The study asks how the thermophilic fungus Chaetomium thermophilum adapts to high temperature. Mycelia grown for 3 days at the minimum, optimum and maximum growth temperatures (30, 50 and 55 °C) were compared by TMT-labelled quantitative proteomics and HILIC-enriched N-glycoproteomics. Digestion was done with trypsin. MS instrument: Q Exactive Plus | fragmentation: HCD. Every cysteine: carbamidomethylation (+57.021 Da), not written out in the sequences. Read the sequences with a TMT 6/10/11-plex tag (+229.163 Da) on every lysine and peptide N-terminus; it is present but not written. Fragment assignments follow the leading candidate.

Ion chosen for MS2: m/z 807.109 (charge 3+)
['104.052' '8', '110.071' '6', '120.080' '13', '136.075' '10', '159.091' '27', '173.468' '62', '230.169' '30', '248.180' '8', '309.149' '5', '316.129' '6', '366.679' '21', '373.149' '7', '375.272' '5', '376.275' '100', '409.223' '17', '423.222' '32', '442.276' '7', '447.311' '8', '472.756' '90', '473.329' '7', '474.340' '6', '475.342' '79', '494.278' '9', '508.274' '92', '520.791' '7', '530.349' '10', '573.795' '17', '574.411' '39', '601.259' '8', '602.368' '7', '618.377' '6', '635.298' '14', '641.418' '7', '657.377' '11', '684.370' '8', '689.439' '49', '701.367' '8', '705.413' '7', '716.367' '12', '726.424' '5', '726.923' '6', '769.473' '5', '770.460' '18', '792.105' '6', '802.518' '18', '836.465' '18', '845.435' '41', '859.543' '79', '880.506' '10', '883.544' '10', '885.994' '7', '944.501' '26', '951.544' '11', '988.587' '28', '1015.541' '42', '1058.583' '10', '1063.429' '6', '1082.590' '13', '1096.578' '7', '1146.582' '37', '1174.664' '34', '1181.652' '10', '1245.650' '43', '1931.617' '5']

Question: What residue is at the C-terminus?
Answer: That is lysine (K).

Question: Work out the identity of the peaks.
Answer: 376.28 (y1), 475.34 (y2), 574.41 (y3), 689.44 (y4), 802.52 (y5), 859.54 (y6), 988.59 (y7), 1174.66 (y8), 635.30 (b4), 845.44 (b6), 944.50 (b7), 1015.54 (b8), 1146.58 (b9), 1245.65 (b10), 880.51 (b7-CH4SO), 951.54 (b8-CH4SO), 1082.59 (b9-CH4SO), 1181.65 (b10-CH4SO), 316.13 (int(WE)), 373.15 (int(WEG)), 104.05 (immonium M), 159.09 (immonium W), 230.17 (whole tag)

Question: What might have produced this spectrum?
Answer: M(ox)NSGPIVAMVWEGLDVVK
Confidence in the match: 99%

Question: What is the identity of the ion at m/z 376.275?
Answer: The identity of the m/z 376.275 peak is y1: the last residue (K), charge 1+.

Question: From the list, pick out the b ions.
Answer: b4, b6, b7, b8, b9 and b10.

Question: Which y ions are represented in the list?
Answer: y1, y2, y3, y4, y5, y6, y7 and y8.

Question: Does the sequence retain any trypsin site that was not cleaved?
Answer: Missed cleavages: none.